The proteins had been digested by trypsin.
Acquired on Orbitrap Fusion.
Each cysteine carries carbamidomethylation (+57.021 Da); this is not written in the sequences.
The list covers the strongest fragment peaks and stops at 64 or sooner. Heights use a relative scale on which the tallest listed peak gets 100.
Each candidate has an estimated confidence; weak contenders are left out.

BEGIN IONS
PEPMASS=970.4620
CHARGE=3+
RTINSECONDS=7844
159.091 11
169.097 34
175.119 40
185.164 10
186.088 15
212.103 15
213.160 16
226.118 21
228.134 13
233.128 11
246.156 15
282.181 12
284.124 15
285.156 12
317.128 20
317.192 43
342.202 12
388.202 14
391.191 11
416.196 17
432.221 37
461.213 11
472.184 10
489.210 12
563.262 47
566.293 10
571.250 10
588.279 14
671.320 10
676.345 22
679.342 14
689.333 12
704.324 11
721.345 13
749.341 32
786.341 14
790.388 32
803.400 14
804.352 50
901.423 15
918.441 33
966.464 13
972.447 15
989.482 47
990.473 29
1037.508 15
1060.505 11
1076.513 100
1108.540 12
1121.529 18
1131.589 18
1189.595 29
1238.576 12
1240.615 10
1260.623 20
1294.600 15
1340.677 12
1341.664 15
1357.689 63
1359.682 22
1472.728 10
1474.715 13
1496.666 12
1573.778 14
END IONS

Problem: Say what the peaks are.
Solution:
- 175.12: y_1 +R
- 246.16: y_2 +A
- 317.19: y_3 +A
- 432.22: y_4 +D
- 676.35: y_6 +LM
- 790.39: y_7 +N
- 918.44: y_8 +Q
- 989.48: y_9 +A
- 1076.51: y_10 +S
- 1189.60: y_11 +L
- 1260.62: y_12 +A
- 1357.69: y_13 +P
- 679.34: y_13^2+
- 1472.73: y_14 +D
- 1573.78: y_15 +T
- 317.13: b_4
- 416.20: b_5 +V
- 563.26: b_6 +F
- 749.34: b_7 +W
- 901.42: y_8-NH3
- 972.45: y_9-NH3
- 1340.68: y_13-NH3
- 966.46: y_19-H2O^2+
- 1238.58: y_23-H2O^2+
- 388.20: a_5
- 721.35: a_7
- 169.10: PA internal
- 186.09: GGA internal
- 212.10: PN internal
- 228.13: NL internal
- 282.18: PAL internal
- 284.12: DPA internal
- 285.16: GGAV internal
- 489.21: PNGGY internal
- 588.28: PNGGYV internal
- 159.09: immonium W

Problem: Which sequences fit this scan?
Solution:
1. MGGAVFWPNGGYVTDPALSAQNLMDAAR, secure, 99%